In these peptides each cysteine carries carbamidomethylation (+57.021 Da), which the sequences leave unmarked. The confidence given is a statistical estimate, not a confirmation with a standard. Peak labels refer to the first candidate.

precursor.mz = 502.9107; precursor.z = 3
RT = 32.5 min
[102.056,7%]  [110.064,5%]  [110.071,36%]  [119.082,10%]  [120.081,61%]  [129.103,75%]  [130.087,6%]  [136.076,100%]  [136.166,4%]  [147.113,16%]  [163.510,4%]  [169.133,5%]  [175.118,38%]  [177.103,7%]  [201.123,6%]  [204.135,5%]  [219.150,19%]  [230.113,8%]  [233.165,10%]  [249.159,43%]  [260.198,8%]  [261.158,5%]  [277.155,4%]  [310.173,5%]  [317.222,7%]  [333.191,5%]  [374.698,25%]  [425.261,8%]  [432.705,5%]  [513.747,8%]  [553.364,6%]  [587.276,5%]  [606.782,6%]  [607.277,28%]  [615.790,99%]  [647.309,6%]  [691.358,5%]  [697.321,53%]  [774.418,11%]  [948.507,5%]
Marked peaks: 175.118 (y1), 310.173 (y4(2+)), 374.698 (y5(2+)), 513.747 (y7(2+)), 587.276 (y8(2+)), 615.790 (y9(2+)), 697.321 (y10(2+)), 277.155 (b2), 606.782 (y9-18(2+)), 607.277 (y9-17(2+)), 249.159 (a2), 102.056 (Imm-E), 120.081 (Imm-F), 136.076 (Imm-Y)
Proposed peptide: IYGFYDECKRR, almost certain
Modified residues: only the fixed ones | Elemental formula: C67H99N19O19S | Monoisotopic mass: 1505.7085 Da | Mass error: +1.2 ppm | Cleavages seen: 7 of 10 | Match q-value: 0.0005 | Precursor neutral mass: 1505.710 Da

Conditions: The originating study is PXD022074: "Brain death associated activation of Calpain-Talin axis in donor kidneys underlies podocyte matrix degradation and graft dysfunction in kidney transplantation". Derived from Homo sapiens. Sample conditions: run type: fraction series; material: kidney cortex biopsy, pooled; fraction: gel slice 16. Proteolysis: trypsin. Data acquired on Q Exactive HF.